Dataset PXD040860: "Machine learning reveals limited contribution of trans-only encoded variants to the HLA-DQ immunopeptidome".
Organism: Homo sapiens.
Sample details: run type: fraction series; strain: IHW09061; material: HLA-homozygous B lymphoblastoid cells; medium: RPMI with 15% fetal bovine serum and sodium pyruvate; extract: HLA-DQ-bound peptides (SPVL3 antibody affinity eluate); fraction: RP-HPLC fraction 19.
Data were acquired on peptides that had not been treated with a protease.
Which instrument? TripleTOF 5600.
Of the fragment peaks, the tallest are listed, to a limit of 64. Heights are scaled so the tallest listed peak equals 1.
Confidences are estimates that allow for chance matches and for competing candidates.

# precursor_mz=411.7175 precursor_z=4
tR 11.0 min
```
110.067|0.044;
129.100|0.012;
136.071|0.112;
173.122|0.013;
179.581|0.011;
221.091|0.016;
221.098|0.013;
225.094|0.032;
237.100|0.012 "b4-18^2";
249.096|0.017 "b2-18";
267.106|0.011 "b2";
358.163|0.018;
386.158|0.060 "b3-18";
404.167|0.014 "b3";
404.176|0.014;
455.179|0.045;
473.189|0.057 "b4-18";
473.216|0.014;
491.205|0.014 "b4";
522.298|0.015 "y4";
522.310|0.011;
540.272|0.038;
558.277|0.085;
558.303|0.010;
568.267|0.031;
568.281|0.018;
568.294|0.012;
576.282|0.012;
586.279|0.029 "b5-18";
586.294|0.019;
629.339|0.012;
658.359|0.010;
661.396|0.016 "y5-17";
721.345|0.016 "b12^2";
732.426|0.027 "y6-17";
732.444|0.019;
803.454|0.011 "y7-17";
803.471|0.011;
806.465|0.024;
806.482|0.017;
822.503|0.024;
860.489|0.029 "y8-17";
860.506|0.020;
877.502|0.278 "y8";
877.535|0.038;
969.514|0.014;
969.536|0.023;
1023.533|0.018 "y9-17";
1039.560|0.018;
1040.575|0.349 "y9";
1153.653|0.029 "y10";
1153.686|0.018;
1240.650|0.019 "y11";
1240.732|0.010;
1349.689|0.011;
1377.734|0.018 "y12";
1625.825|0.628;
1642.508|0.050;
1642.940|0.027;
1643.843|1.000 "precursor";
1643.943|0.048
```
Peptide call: EHHSLYGAARYRLA (secure)
Mods: none
Formula: C73H110N24O20
Share of listed intensity explained: 56%
Backbone bonds with an ion: 7 of 13
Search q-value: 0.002
From protein: Lymphocyte antigen 75 (LY75, O60449)
Position in protein: 111-124
Order taken from the database: E1-H2, G7-R10, Y11-R12, L13-A14